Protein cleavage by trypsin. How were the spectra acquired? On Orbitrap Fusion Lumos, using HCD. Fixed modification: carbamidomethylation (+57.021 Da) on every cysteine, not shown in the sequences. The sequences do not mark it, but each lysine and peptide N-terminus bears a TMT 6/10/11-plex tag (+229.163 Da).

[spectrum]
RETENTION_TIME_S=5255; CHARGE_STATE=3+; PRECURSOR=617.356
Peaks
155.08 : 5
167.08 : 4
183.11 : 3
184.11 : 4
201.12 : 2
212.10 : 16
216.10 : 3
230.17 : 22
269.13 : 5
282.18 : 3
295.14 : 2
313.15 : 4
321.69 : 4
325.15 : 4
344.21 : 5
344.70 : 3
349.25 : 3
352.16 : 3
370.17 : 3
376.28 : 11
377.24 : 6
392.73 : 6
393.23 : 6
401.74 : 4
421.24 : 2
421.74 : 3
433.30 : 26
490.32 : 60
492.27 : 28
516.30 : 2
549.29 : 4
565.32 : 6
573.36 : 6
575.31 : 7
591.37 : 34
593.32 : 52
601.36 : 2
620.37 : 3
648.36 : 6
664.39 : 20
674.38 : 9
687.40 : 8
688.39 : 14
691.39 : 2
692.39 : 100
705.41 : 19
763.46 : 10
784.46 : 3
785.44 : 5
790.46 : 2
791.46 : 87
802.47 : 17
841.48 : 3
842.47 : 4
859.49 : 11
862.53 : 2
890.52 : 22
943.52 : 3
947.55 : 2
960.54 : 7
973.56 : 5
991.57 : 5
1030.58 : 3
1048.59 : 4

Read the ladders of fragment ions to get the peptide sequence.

In neutral form, the 3+ precursor at m/z 617.356 has a mass of 1849.046 Da.

For the y series, read from the C-terminus and start from water plus a proton (19.018):
y1 376.28: +357.26 = K(+229.16)
y2 433.30: +57.02 = G
y3 490.32: +57.02 = G
y4 591.37: +101.05 = T
y5 705.41: +114.04 = N
y6 802.47: +97.06 = P
y7 859.49: +57.02 = G
y8 960.54: +101.05 = T
Gap from the last y ion to MH+: 889.51 = a gap (residues unknown)

b fragments, read from the N-terminus, starting with one proton (1.007):
b1 377.24: +376.23 = F with the terminal +229.16
b2 492.27: +115.03 = D
b3 593.32: +101.05 = T
b4 692.39: +99.07 = V
b5 791.46: +99.07 = V
b6 890.52: +99.06 = V
b7 991.57: +101.05 = T
b8 1048.59: +57.02 = G

The matched sequence, FDTVVVTGPNTGGK, has a theoretical mass of 1849.035 Da.

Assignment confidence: 0.99
Annotation: 155.08 is int(GP) | 183.11 is int(TV-H2O) | 184.11 is int(PN-CO) | 201.12 is int(TV) | 212.10 is int(PN) | 216.10 is int(NT) | 230.17 is intact tag | 269.13 is int(GPN) | 295.14 is int(PNT-H2O) | 313.15 is int(PNT) | 344.21 is y5-H2O(2+) | 344.70 is y5-NH3(2+) | 349.25 is a1 | 370.17 is int(TGPN) | 376.28 is y1 | 377.24 is b1 | 392.73 is y6-H2O(2+) | 393.23 is y6-NH3(2+) | 401.74 is y6(2+) | 421.24 is y7-H2O(2+) | 421.74 is y7-NH3(2+) | 433.30 is y2 | 490.32 is y3 | 492.27 is b2 | 565.32 is a3 | 573.36 is y4-H2O | 575.31 is b3-H2O | 591.37 is y4 | 593.32 is b3 | 620.37 is y11-H2O(2+) | 664.39 is a4 | 674.38 is b4-H2O | 687.40 is y5-H2O | 688.39 is y5-NH3 | 692.39 is b4 | 705.41 is y5 | 763.46 is a5 | 784.46 is y6-H2O | 785.44 is y6-NH3 | 791.46 is b5 | 802.47 is y6 | 841.48 is y7-H2O | 842.47 is y7-NH3 | 859.49 is y7 | 862.53 is a6 | 890.52 is b6 | 943.52 is y8-NH3 | 960.54 is y8 | 973.56 is b7-H2O | 991.57 is b7 | 1030.58 is b8-H2O | 1048.59 is b8